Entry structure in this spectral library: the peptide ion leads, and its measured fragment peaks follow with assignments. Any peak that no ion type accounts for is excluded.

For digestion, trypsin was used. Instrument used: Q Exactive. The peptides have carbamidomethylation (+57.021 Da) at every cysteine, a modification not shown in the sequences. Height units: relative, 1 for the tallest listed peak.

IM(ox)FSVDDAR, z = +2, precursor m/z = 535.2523
    112.087;0.05 <Imm-R-NH3>
    120.081;0.16 <Imm-F>
    158.092;0.11 <y1-NH3>
    159.113;0.04 <SV-CO internal>
    169.097;0.04 <SV-H2O internal>
    175.119;0.33 <y1>
    187.108;0.24 <SV internal>
    197.128;0.19 <b2-CH4SO>
    229.129;0.06 <y2-NH3>
    235.108;0.05 <FS internal>
    246.156;1.00 <y2>
    261.127;0.16 <b2>
    267.116;0.12 <M(ox)F-CO internal>
    295.110;0.06 <M(ox)F internal>
    344.157;0.04 <y3-NH3>
    361.183;0.21 <y3>
    476.209;0.09 <y4>
    575.278;0.10 <y5>
    662.310;0.28 <y6>
    791.368;0.05 <y7-H2O>
    809.378;0.54 <y7>
    892.414;0.12 <y8-CH4SO>
    956.410;0.07 <y8>
Probability: 99%